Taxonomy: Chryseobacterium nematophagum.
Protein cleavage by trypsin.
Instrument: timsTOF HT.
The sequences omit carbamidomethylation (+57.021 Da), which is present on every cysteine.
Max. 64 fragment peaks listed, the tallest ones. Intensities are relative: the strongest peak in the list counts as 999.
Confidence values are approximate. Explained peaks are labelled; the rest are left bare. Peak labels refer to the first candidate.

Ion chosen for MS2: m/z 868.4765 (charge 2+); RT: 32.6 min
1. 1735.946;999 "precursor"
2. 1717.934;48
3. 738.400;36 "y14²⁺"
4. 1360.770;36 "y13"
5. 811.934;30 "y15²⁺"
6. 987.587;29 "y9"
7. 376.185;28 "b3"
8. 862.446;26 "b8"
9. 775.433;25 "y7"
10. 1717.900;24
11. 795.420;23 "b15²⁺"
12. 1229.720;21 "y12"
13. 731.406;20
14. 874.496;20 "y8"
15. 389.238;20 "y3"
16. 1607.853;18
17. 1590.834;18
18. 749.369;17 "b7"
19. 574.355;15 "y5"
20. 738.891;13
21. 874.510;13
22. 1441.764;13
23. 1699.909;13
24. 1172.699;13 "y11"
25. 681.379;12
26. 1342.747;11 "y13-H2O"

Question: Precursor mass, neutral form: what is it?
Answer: Computed: 1734.938 Da. Method: (m/z − 1.00728) × 2.

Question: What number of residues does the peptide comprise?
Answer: 16 residues long.

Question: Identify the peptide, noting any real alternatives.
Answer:
1. IFDMGGKLVNSGKLEK, probability 99%

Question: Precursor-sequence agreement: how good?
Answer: Error +2.7 ppm vs. calculated m/z 868.4742.

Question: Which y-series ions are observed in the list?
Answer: y3, y5, y7, y8, y9, y11, y12, y13, y14 and y15.

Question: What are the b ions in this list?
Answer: b3, b7, b8 and b15.